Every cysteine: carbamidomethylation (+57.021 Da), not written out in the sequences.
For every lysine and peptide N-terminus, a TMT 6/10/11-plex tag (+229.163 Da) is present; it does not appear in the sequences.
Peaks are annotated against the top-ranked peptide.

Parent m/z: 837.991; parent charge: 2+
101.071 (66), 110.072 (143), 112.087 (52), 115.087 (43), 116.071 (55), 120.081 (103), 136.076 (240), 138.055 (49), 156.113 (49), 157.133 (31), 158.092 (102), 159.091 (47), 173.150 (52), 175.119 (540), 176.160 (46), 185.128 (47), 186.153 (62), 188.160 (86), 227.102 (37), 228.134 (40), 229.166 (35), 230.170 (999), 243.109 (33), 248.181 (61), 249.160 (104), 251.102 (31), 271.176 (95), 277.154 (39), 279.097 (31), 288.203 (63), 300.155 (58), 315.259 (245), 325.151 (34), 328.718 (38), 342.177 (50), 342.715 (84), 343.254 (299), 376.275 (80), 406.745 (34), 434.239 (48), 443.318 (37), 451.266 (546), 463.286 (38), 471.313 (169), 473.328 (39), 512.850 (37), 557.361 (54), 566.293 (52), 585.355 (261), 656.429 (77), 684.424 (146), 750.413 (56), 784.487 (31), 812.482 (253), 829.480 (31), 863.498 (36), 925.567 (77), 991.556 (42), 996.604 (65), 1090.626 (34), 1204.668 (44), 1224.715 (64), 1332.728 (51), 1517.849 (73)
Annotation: 175.119: y1, 288.203: y2, 451.266: y3, 566.293: y4, 750.413: y6, 863.498: y7, 991.556: y8, 1090.626: y9, 1204.668: y10, 1332.728: y11, 343.254: b1, 471.313: b2, 585.355: b3, 684.424: b4, 812.482: b5, 925.567: b6, 996.604: b7, 1224.715: b9, 158.092: y1-NH3, 271.176: y2-NH3, 434.239: y3-NH3, 315.259: a1, 443.318: a2, 557.361: a3, 656.429: a4, 784.487: a5, 829.480: prec-NH3^2+, 157.133: internal-IA-CO, 185.128: internal-IA, 228.134: internal-VQ, 243.109: internal-QN, 249.160: internal-YL-CO, 251.102: internal-DY-CO, 277.154: internal-YL, 279.097: internal-DY, 300.155: internal-ALD, 342.177: internal-QNV, 101.071: Q immonium, 112.087: R-NH3 immonium, 136.076: Y immonium, 230.170: intact tag
Sequence: LQNVQIALDYLR
Probability: 99%
Bond coverage: 11 of 11
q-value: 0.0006
From protein: Plectin (PLEC, Q15149)
Residues: 237-248
Taxon: Homo sapiens
Precursor neutral mass: 1673.967 Da
Order not shown by the fragments: none

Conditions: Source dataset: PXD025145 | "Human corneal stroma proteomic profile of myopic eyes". The sample analysed here came from Homo sapiens. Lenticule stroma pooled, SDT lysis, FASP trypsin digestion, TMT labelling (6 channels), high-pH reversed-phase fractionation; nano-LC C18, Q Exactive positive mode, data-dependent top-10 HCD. Sample conditions: run type: fraction series; material: corneal stroma tissue (surgical lenticule); clinical group: myopia; tmt channels: low myopia (3 pools) and high myopia (3 pools); fraction: fraction 14. Peptides were produced with trypsin as the protease. Instrument = Q Exactive; fragmentation = HCD.